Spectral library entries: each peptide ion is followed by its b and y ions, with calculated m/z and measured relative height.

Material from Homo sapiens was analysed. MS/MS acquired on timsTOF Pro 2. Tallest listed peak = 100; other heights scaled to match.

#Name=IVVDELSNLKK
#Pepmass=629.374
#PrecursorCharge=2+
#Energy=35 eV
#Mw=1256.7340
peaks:
312.228, 47 = b3+; 502.335, 46 = y4+; 556.298, 49 = b5+; 589.367, 72 = y5+;
702.451, 35 = y6+; 756.414, 35 = b7+; 831.493, 37 = y7+; 946.520, 96 = y8+;
1045.589, 100 = y9+

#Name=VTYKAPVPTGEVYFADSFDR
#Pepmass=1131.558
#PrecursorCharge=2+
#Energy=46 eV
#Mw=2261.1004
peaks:
492.282, 100 = b4+; 524.246, 99 = y4+; 563.319, 76 = b5+; 660.372, 60 = b6+;
759.440, 16 = b7+; 957.540, 27 = b9+; 1406.622, 25 = y12+; 1503.675, 12 = y13+;
1699.796, 59 = y15+

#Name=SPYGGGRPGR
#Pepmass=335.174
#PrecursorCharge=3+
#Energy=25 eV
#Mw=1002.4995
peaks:
232.140, 10 = y2+; 328.683, 44 = y7++; 329.193, 59 = y3+; 410.215, 49 = y8++;
458.741, 100 = y9++; 656.359, 23 = y7+

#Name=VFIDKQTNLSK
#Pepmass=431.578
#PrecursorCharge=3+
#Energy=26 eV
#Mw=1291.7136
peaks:
409.740, 16 = y7++; 461.272, 54 = y4+; 467.254, 30 = y8++; 523.796, 79 = y9++;
562.320, 100 = y5+; 597.330, 73 = y10++; 690.378, 69 = y6+; 818.473, 36 = y7+;
933.500, 15 = y8+

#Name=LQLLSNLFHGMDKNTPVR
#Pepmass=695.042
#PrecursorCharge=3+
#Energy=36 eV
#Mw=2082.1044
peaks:
242.150, 100 = b2+; 355.234, 51 = b3+; 371.240, 28 = y3+; 472.288, 34 = y4+;
509.261, 42 = y9++; 577.790, 80 = y10++; 586.331, 53 = y5+; 651.325, 51 = y11++;
707.867, 70 = y12++; 714.426, 44 = y6+; 764.888, 62 = y13++; 808.404, 45 = y14++;
829.453, 8 = y7+; 856.943, 26 = b15++; 864.946, 36 = y15++; 921.488, 40 = y16++;
960.493, 11 = y8+; 985.517, 20 = y17++; 1017.515, 35 = y9+; 1154.573, 17 = y10+;
1301.642, 24 = y11+; 1414.726, 8 = y12+; 1528.769, 22 = y13+; 1615.801, 30 = y14+

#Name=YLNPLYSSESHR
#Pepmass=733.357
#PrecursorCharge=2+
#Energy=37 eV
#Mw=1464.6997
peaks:
277.155, 100 = b2+; 391.198, 16 = b3+; 399.210, 71 = y3+; 488.250, 40 = b4+;
601.334, 67 = b5+; 615.284, 43 = y5+; 702.317, 84 = y6+; 865.380, 35 = y7+;
978.464, 78 = y8+; 1067.504, 32 = b9+; 1075.517, 51 = y9+; 1189.560, 94 = y10+

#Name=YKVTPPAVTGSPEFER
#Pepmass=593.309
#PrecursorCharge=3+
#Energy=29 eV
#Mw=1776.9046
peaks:
292.166, 16 = b2+; 295.171, 10 = b5++; 339.166, 100 = y5++; 451.230, 59 = y3+;
492.282, 48 = b4+; 580.273, 42 = y4+; 643.822, 8 = y12++; 677.325, 84 = y5+;
737.882, 54 = b14++; 757.424, 16 = b7+; 764.357, 59 = y6+; 821.379, 10 = y7+;
856.493, 18 = b8+; 922.427, 45 = y8+; 957.540, 8 = b9+; 1014.562, 10 = b10+;
1021.495, 17 = y9+; 1092.532, 30 = y10+

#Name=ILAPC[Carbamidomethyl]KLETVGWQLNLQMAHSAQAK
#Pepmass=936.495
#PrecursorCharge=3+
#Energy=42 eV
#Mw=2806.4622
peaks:
227.175, 49 = b2+; 298.213, 35 = b3+; 321.172, 42 = y6++; 395.265, 26 = b4+;
417.246, 32 = y4+; 504.278, 46 = y5+; 542.782, 61 = y10++; 599.803, 31 = y11++;
641.337, 60 = y6+; 683.391, 26 = b6+; 684.871, 68 = b12++; 712.374, 74 = y7+;
748.900, 42 = b13++; 805.442, 17 = b14++; 841.925, 33 = y15++; 843.414, 15 = y8+;
941.983, 88 = y17++; 971.473, 33 = y9+; 1006.505, 100 = y18++; 1026.565, 30 = b9+;
1048.555, 31 = b18++; 1063.047, 14 = y19++; 1125.634, 37 = b10+; 1152.603, 26 = b20++;
1182.655, 13 = b11+; 1198.600, 46 = y11+; 1255.636, 13 = y22++; 1295.667, 13 = b23++;
1311.684, 35 = y12+; 1609.877, 42 = b14+

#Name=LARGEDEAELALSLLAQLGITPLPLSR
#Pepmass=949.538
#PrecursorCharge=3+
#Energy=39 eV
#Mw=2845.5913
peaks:
472.288, 21 = y4+; 578.286, 52 = b11++; 585.372, 38 = y5+; 634.828, 23 = b12++;
642.321, 10 = b6+; 678.344, 75 = b13++; 682.425, 100 = y6+; 734.886, 48 = b14++;
783.472, 25 = y7+; 791.428, 41 = b15++; 826.946, 95 = b16++; 890.976, 25 = b17++;
896.556, 26 = y8+; 947.518, 23 = b18++; 953.578, 50 = y9+; 976.028, 42 = b19++;
1066.662, 20 = y10+; 1083.094, 50 = b21++; 1084.527, 74 = b10+; 1131.621, 55 = b22++;
1155.564, 66 = b11+; 1188.163, 10 = b23++; 1194.720, 10 = y11+; 1265.758, 10 = y12+

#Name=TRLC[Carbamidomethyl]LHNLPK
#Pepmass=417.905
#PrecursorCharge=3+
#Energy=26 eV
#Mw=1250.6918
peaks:
258.156, 80 = b2+; 322.681, 52 = b5++; 371.240, 64 = b3+; 391.211, 60 = b6++;
448.232, 100 = b7++; 471.293, 14 = y4+; 497.779, 56 = y8++; 504.774, 44 = b8++;
531.271, 55 = b4+; 608.352, 30 = y5+; 644.355, 89 = b5+; 781.414, 13 = b6+

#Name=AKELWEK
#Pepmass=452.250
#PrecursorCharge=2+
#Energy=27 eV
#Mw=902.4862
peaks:
147.113, 26 = y1+; 276.155, 31 = y2+; 329.182, 23 = b3+; 442.266, 19 = b4+;
462.235, 100 = y3+; 575.319, 38 = y4+; 628.345, 18 = b5+; 704.361, 73 = y5+;
757.388, 5 = b6+; 832.456, 10 = y6+